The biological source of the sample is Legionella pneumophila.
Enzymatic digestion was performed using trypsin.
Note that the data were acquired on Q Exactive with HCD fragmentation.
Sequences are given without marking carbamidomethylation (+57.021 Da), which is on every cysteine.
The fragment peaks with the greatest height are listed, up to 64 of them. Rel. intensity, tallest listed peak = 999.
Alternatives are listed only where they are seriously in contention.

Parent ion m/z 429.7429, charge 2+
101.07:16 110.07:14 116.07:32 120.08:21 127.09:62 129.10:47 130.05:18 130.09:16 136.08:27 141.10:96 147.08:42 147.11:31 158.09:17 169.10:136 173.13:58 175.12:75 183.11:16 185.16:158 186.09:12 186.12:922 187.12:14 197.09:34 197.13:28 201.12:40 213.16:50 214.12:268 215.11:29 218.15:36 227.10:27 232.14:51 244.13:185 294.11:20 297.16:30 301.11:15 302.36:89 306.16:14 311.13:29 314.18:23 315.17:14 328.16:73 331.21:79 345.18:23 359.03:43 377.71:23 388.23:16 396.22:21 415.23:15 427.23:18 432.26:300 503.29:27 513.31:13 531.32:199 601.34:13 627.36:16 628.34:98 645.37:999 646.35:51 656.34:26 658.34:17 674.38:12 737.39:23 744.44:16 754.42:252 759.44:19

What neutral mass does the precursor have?
857.471 Da. Working: subtract the proton mass 1.00728 from the m/z, then multiply by 2.

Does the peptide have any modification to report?
No, none.

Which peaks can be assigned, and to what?
y1	175.12
y2	232.14
y3	331.21
y4	432.26
y5	531.32
y6	645.37
y7	744.44
b2	214.12
b3	328.16
b4	427.23
y1-NH3	158.09
y2-NH3	215.11
y3-NH3	314.18
y4-NH3	415.23
y5-H2O	513.31
y6-NH3	628.34
b2-NH3	197.09
b3-NH3	311.13
a2	186.12
int VT-CO	173.13
int VT-H2O	183.11
int VT	201.12
int NVT-H2O	297.16
int NVT	315.17

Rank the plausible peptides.
NVNVTVGR, near certain, 99%

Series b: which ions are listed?
b2, b3 and b4.

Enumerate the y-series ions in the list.
y1, y2, y3, y4, y5, y6 and y7.

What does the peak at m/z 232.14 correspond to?
The peak at m/z 232.14 comes from y2, that is, the last 2 residues (GR), charge 1+.

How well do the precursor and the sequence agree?
Calculated m/z 429.7432 implies an error of -0.8 ppm.